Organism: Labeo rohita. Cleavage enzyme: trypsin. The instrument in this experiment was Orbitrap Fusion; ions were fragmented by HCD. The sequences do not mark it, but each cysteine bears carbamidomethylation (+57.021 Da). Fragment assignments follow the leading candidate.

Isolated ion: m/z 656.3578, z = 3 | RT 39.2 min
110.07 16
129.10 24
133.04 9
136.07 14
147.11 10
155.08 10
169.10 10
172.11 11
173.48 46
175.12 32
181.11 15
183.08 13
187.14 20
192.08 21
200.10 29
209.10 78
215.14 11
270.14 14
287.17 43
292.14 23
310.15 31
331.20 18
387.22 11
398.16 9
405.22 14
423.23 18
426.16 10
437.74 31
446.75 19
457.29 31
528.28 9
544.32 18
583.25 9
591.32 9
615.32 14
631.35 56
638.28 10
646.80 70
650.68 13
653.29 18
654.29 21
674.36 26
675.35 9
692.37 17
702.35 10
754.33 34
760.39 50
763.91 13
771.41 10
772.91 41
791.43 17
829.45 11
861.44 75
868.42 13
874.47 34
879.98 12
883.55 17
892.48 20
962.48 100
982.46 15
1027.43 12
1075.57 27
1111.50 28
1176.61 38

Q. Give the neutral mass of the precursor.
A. The expression (m/z − 1.00728) × 3 evaluates to 1966.052 Da.

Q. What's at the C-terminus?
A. R = arginine.

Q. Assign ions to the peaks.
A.
- 110.07: imm(H)
- 155.08: internal-PG
- 169.10: internal-PA
- 172.11: y3-NH3++
- 175.12: y1
- 181.11: a2
- 187.14: internal-TL-CO
- 209.10: b2
- 215.14: internal-TL
- 270.14: internal-PAT
- 292.14: b3-H2O
- 310.15: b3
- 387.22: b8-H2O++
- 405.22: b4-H2O
- 423.23: b4
- 437.74: b9-H2O++
- 446.75: b9++
- 457.29: y4
- 544.32: y5
- 591.32: b6
- 631.35: y6
- 650.68: prec-NH3+++
- 674.36: b7-H2O
- 692.37: b7
- 760.39: y7
- 763.91: y15-H2O++
- 772.91: y15++
- 791.43: b8
- 829.45: y16++
- 861.44: y8
- 874.47: b9-H2O
- 879.98: y17++
- 892.48: b9
- 962.48: y9
- 1075.57: y10
- 1176.61: y11

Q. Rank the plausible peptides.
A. AHTLPATVTLTTESSPGKR (0.99)

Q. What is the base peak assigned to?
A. At m/z 962.48 the ion is y9, which denotes the last 9 residues (TTESSPGKR), charge 1+.

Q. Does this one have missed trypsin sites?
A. It contains 1, located after K18.